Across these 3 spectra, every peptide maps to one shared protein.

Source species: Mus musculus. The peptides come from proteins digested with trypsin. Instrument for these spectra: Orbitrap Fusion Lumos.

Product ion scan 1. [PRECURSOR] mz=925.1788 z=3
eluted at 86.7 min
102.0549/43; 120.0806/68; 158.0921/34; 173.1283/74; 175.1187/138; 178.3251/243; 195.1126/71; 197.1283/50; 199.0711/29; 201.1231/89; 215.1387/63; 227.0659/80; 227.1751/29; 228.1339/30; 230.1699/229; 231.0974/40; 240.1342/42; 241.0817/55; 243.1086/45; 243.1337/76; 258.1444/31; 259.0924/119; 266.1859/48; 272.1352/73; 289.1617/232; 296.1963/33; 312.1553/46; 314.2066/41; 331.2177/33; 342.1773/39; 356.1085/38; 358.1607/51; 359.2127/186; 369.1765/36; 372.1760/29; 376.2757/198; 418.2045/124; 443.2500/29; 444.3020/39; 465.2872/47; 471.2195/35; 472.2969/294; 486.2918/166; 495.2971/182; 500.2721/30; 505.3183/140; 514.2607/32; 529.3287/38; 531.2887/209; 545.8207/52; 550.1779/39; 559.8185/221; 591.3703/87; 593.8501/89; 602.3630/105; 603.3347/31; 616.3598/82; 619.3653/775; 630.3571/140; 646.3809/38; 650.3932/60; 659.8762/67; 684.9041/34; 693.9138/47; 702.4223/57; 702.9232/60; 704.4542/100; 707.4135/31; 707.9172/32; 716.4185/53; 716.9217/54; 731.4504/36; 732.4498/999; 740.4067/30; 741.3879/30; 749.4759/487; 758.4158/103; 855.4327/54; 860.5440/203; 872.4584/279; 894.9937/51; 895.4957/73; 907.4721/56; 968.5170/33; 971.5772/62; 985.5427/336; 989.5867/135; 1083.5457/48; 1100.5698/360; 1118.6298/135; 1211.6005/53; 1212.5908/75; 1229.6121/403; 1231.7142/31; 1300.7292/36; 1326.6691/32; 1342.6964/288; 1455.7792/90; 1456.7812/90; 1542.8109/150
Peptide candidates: {"ELFLK(tmt)EEISLLEDLNQVIENR": "very high, 98%"}
Labelled peaks: y_10 (1229.6121), y_9 (1100.5698), y_8 (985.5427), y_11 (1342.6964), y_7 (872.4584), y_2 (289.1617), whole tag (230.1699), b_7^2+ (559.8185), y_4 (531.2887), b_5 (860.5440), b_6^2+ (495.2971), b_6-H2O^2+ (486.2918), y_13 (1542.8109), y_5 (630.3571), y_1 (175.1187), b_7 (1118.6298), b_6 (989.5867), y_3 (418.2045), internal EE (259.0924), y_6 (758.4158), y_12 (1455.7792), y_12 isotope (1456.7812), internal IS (201.1231), b_8^2+ (616.3598), b_2 (243.1337), y_10-NH3 (1212.5908), internal IS-CO (173.1283), y_2-NH3 (272.1352), b_13^2+ isotope (895.4957), imm F (120.0806), b_9^2+ (659.8762), a_2 (215.1387), b_6-H2O (971.5772), internal EE-H2O (241.0817), y_7-NH3 (855.4327), b_10^2+ isotope (716.9217), b_10^2+ (716.4185), y_10-H2O (1211.6005), internal LED (358.1607), b_13^2+ (894.9937), y_9-NH3 (1083.5457), internal NQ (243.1086), a_1 (102.0549), internal ISL (314.2066), internal EE-CO (231.0974), internal NQV (342.1773), b_9-H2O (1300.7292), internal DLNQ (471.2195), y_1-NH3 (158.0921), y_8-NH3 (968.5170), internal ISL-H2O (296.1963), b_10-H2O^2+ isotope (707.9172), y_4-NH3 (514.2607), b_10-H2O^2+ (707.4135), b_8 (1231.7142), internal LN (228.1339), y_6-NH3 (741.3879), y_6-H2O (740.4067), internal LL (227.1751), internal EISL (443.2500), internal EEI (372.1760)

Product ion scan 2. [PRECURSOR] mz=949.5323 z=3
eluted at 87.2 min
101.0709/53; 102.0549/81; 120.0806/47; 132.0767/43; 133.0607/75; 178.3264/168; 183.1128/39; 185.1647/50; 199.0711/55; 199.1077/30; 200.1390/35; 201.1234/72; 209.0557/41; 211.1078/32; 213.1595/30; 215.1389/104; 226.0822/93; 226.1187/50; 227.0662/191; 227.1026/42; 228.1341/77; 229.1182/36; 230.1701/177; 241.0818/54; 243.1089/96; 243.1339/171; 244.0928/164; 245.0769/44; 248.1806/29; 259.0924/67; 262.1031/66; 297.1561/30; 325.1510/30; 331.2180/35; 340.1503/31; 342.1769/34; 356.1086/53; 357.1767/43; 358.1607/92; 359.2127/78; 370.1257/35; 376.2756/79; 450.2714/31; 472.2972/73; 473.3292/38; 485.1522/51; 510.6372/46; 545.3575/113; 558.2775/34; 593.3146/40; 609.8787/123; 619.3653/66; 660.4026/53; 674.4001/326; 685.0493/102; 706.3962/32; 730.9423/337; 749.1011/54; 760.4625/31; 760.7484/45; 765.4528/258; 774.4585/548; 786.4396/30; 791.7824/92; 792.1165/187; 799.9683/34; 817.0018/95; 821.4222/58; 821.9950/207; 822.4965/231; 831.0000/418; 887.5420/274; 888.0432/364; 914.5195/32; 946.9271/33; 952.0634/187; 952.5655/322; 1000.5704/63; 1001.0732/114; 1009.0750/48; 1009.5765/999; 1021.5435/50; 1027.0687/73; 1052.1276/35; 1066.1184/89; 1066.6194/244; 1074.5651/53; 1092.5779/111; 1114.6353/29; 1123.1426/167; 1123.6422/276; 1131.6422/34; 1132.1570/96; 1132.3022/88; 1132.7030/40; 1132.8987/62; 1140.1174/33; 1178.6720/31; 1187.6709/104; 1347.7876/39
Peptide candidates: {"(tmt)-ELFLK(tmt)EEISLLEDLNQVIEN": "very high, 99%"}
Labelled peaks: b_13^2+ (1009.5765), b_9^2+ (774.4585), b_10^2+ (831.0000), b_11^2+ isotope (888.0432), b_8^2+ (730.9423), b_7^2+ (674.4001), b_12^2+ isotope (952.5655), b_15^2+ isotope (1123.6422), b_11^2+ (887.5420), b_9-H2O^2+ (765.4528), b_10-H2O^2+ isotope (822.4965), b_10-H2O^2+ (821.9950), b_12^2+ (952.0634), whole tag (230.1701), internal EI (243.1339), b_15^2+ (1123.1426), y_2-H2O (244.0928), b_6^2+ (609.8787), b_13-H2O^2+ isotope (1001.0732), b_5^2+ (545.3575), internal EI-CO (215.1389), internal NQ (243.1089), y_3-NH3 (358.1607), b_14^2+ (1066.1184), imm E (102.0549), b_1 (359.2127), internal LN (228.1341), y_1 (133.0607), b_2 (472.2972), internal IS (201.1234), internal EE (259.0924), b_3 (619.3653), y_2 (262.1031), b_13-H2O^2+ (1000.5704), internal EE-H2O (241.0818), imm Q (101.0709), internal VI-CO (185.1647), imm F (120.0806), y_2-NH3 (245.0769), y_3-H2O (357.1767), b_7 (1347.7876), internal IS-H2O (183.1128), internal DL (229.1182), internal LN-CO (200.1390), a_1 (331.2180), internal NQV (342.1769), internal VI (213.1595)

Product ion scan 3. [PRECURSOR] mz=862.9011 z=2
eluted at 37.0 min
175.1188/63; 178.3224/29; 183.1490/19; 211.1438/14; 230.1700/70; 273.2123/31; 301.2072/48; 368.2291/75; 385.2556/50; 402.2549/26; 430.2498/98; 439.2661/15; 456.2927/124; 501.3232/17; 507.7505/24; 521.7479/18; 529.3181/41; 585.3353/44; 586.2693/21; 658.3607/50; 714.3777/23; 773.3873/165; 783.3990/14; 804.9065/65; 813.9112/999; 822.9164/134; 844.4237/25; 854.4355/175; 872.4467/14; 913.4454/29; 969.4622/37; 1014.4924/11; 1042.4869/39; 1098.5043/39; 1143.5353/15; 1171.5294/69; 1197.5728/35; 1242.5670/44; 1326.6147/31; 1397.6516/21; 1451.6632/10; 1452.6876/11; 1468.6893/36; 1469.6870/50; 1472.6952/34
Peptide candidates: {"(tmt)-AEVEDAS(ph)EEAPLR": "very high, 99%"}
Labelled peaks: p-H3PO4^2+ (813.9112), y_8-H3PO4 (854.4355), b_5 (773.3873), y_4 (456.2927), b_2 (430.2498), y_3-NH3 (368.2291), whole tag (230.1700), b_9-H3PO4 (1171.5294), y_1 (175.1188), y_3 (385.2556), b_4 (658.3607), b_1 (301.2072), b_10-H3PO4 (1242.5670), y_5 (585.3353), b_3 (529.3181), y_10-H3PO4 (1098.5043), b_8-H3PO4 (1042.4869), y_9-H3PO4 (969.4622), y_11-H3PO4 (1197.5728), y_12-H3PO4 (1326.6147), a_1 (273.2123), b_7-H3PO4 (913.4454), a_2 (402.2549), b_6 (844.4237), y_6 (714.3777), internal PL-CO (183.1490), a_3 (501.3232), y_4-NH3 (439.2661), y_7-H3PO4 (783.3990), internal PL (211.1438)

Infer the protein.
Sarcalumenin (Srl, Q7TQ48).

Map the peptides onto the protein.
AEVEDASEEAPLR (20-32), ELFLKEEISLLEDLNQVIEN (304-323), ELFLKEEISLLEDLNQVIENR (304-324).

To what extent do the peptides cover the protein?
34 out of 472 residues (7%).